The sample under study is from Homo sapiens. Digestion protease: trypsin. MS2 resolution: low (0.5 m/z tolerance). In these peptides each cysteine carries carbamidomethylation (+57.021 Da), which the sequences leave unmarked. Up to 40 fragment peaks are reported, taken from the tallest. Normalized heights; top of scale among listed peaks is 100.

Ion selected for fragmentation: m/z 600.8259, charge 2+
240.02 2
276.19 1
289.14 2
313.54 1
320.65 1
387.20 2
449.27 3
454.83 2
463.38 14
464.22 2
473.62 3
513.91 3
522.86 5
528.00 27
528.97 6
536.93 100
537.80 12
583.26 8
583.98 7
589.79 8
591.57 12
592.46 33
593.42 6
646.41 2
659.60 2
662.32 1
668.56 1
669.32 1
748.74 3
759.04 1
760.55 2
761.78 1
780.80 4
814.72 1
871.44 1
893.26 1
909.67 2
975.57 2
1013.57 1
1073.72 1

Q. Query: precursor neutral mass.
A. 1199.637 Da, i.e. (m/z − 1.00728) × 2.

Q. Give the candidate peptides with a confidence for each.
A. RRQNLQEEK
Estimated probability: 99%

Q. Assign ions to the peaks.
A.
  528.00 b8^2
  463.38 b7^2
  591.57 precursor-H2O^2
  522.86 y8^2
  513.91 y8-H2O^2
  387.20 y3-H2O

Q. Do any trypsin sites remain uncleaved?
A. 2 missed: after R1 and R2.

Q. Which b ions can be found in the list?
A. b7 and b8.